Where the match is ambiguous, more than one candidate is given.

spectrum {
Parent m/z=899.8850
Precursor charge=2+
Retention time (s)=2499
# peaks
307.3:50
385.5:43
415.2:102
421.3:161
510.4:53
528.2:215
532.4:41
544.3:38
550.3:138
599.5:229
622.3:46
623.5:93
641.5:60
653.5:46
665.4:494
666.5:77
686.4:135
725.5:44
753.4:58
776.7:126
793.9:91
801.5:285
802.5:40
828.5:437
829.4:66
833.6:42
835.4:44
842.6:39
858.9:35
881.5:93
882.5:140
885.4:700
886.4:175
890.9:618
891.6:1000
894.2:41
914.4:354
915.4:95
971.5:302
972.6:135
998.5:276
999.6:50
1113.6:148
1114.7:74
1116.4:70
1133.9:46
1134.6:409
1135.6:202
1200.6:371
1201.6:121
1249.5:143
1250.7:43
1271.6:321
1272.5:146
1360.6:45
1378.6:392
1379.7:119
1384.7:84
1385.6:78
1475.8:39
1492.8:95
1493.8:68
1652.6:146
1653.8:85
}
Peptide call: DPMAIASDLGYDENC[Carbamidomethyl]K
Certainty: high
Modified residues: carbamidomethylation on C15 | Precursor error: +0.3 ppm | Bond coverage: 14 of 15 | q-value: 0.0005 | Measured neutral mass: 1797.755 Da | Order not shown by the fragments: M3-A4
What each peak is: y2 = 307.3, b4 = 415.2, y3 = 421.3, b5-H2O = 510.4, b5 = 528.2, y4-H2O = 532.4, y4 = 550.3, b6 = 599.5, y5 = 665.4, y5 M+1 = 666.5, b7 = 686.4, y14^2 = 793.9, b8 = 801.5, b8 M+1 = 802.5, y6 = 828.5, y6 M+1 = 829.4, y15-H2O^2 = 833.6, y15^2 = 842.6, y7 = 885.4, y7 M+1 = 886.4, parent-H2O^2 = 890.9, b9 = 914.4, b9 M+1 = 915.4, b10 = 971.5, b10 M+1 = 972.6, y8 = 998.5, y8 M+1 = 999.6, y9 = 1113.6, y9 M+1 = 1114.7, b11 = 1134.6, b11 M+1 = 1135.6, y10 = 1200.6, y10 M+1 = 1201.6, b12 = 1249.5, y11 = 1271.6, y11 M+1 = 1272.5, b13-H2O = 1360.6, b13 = 1378.6, b13 M+1 = 1379.7, y12 = 1384.7, y12 M+1 = 1385.6, b14-NH3 = 1475.8, b14 = 1492.8, b14 M+1 = 1493.8, b15 = 1652.6, b15 M+1 = 1653.8

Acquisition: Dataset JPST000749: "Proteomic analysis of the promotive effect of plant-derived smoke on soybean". Sample conditions: organism: Glycine max (soybean). Proteolytic enzyme: trypsin. Instrument | LTQ Orbitrap. Fragment m/z values are accurate only to about 0.5.